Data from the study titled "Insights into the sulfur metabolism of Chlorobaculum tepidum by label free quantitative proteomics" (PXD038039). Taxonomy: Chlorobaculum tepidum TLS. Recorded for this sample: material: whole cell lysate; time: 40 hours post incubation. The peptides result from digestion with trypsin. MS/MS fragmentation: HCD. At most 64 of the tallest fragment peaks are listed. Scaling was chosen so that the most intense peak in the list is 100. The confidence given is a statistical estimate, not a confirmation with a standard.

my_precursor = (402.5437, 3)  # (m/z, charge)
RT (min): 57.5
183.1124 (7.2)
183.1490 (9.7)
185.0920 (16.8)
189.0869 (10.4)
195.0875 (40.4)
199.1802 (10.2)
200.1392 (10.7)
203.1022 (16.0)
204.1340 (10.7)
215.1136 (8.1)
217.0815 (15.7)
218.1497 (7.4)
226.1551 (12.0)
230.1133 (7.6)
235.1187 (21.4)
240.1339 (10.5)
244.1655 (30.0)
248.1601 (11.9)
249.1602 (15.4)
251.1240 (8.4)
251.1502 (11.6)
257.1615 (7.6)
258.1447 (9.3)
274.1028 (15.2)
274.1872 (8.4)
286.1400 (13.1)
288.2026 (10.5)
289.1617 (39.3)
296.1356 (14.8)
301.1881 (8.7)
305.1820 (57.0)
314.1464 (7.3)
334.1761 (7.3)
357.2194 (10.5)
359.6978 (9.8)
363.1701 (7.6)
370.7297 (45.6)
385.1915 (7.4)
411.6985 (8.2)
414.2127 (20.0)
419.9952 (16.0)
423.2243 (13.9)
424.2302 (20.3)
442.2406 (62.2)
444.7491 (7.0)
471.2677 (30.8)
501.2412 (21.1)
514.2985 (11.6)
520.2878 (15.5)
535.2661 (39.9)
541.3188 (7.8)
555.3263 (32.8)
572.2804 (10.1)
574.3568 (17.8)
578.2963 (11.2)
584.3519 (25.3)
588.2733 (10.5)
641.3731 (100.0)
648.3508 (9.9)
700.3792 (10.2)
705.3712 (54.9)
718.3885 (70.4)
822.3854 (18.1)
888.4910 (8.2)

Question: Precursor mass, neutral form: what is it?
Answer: 1204.609 Da, which is the difference m/z − 1.00728 multiplied by 3.

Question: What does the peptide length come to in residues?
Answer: Length: 11 residues.

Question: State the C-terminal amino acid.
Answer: K, lysine.

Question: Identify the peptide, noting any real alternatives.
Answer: TTDGIYLHGTK (99%)

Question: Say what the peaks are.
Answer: b2-H2O = 185.09; b2 = 203.10; y2 = 248.16; int TDG = 274.10; int DGI = 286.14; int HGT = 296.14; y3 = 305.18; int GIY = 334.18; y6^2 = 359.70; int YLH = 414.21; y4-H2O = 424.23; y4 = 442.24; y8^2 = 444.75; y5 = 555.33; y6-H2O = 700.38; y6 = 718.39; y8 = 888.49

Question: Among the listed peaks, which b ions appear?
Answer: b2.

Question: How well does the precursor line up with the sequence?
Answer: The theoretical value, m/z 402.5435, yields a relative error of +0.4 ppm.

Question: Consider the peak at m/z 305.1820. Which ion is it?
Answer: That peak, m/z 305.1820, is y3: the last 3 residues (GTK), charge 1+.